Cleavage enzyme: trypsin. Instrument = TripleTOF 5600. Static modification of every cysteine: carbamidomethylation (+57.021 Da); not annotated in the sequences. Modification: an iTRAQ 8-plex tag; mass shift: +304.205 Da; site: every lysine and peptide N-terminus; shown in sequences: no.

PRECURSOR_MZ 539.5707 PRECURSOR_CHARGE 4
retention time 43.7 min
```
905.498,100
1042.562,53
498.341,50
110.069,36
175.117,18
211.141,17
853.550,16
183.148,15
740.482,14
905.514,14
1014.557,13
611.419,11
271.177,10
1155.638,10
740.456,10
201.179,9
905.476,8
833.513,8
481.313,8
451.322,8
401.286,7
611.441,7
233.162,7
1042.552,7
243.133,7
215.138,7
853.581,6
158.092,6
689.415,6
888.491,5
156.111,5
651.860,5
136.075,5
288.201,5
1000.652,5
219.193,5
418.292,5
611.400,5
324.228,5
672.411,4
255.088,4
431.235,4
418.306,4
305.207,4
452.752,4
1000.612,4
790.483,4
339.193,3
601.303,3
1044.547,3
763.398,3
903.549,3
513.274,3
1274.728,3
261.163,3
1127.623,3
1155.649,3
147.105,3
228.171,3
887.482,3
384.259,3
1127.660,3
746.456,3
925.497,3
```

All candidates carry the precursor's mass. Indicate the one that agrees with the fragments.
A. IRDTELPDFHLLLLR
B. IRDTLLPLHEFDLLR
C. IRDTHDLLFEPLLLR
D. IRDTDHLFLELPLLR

Chosen: D (IRDTDHLFLELPLLR). Counting the matched b and y ions gives 6 for A, 8 for B, 11 for C and 15 for D.

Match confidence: almost certain, 99%
Labelled peaks:
175.117  y1 +R
288.201  y2 +L
401.286  y3 +L
498.341  y4 +P
611.419  y5 +L
740.456  y6 +E
853.550  y7 +L
1000.612  y8 +F
418.292  b1 +I
689.415  b3 +RD
790.483  b4 +T
905.498  b5 +D
1042.562  b6 +H
1155.638  b7 +L
651.860  b8++ +F
158.092  y1-NH3
271.177  y2-NH3
384.259  y3-NH3
481.313  y4-NH3
672.411  b3-NH3
887.482  b5-H2O
513.274  b6-NH3++
1014.557  a6
215.138  int LE-CO
243.133  int LE
324.228  int LPL
110.069  immonium H